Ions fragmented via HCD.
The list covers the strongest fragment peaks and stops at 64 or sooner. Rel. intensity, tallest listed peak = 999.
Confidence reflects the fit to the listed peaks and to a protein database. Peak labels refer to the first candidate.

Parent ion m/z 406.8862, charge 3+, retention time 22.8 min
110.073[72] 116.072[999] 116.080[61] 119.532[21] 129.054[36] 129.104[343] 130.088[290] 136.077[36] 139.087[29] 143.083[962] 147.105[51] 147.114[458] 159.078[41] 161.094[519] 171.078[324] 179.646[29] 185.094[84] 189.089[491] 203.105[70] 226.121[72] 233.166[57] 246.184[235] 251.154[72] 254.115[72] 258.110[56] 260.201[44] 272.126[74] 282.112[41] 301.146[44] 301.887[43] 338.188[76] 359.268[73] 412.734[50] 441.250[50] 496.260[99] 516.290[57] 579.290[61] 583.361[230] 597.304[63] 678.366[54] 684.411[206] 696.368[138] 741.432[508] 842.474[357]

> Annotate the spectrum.
y1 = 147.114, y2 = 246.184, y3 = 359.268, y5 = 583.361, y6 = 684.411, y7 = 741.432, y8 = 842.474, b2 = 189.089, y1-H2O = 129.104, y1-NH3 = 130.088, y8-H2O++ = 412.734, b2-H2O = 171.078, b3-H2O = 258.110, a2 = 161.094, TG internal = 159.078, TT-H2O internal = 185.094, TT internal = 203.105, HL internal = 251.154, SHL internal = 338.188, Imm-H = 110.073

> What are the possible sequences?
- STSTTGTSHLVK (0.99)